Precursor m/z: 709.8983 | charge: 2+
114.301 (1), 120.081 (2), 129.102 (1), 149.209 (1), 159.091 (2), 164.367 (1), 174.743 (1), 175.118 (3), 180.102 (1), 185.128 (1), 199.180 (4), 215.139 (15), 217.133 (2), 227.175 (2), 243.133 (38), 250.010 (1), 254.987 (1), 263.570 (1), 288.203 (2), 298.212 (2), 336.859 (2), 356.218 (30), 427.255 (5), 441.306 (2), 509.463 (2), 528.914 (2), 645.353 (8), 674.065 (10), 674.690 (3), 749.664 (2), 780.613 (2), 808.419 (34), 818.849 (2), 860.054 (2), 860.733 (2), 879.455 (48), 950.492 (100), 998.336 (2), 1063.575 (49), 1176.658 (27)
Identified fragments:
950.492: y8
1063.575: y9
879.455: y7
243.133: b2
808.419: y6
356.218: b3
1176.658: y10
215.139: a2
645.353: y5
427.255: internal ELLA
199.180: internal LL-CO
175.118: y1
227.175: internal LL
298.212: internal LLA
288.203: y2
185.128: internal LA
Candidate: LELLAAYEEVIR
Estimated confidence: 99%
PTMs: none
Monoisotopic mass: 1417.7817 Da
Error: +0.3 ppm
Cleavages seen: 8 of 11
Source protein: Drebrin (DBN1, Q16643)
Protein's organism: Homo sapiens

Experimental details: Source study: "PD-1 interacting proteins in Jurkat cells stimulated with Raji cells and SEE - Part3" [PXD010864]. The sample under study is from Homo sapiens. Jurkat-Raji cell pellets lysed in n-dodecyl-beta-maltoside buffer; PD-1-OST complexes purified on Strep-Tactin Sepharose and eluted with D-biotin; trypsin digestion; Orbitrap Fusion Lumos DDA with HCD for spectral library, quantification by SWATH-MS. Sample conditions: strain: Jurkat T cells with Raji B cells; material: cell lysate; extract: Strep-Tactin affinity purification of PD-1 complexes. The peptides result from digestion with trypsin. Analysis was carried out on Orbitrap Fusion Lumos. Charge deconvolution was applied to those fragments whose charge was readable.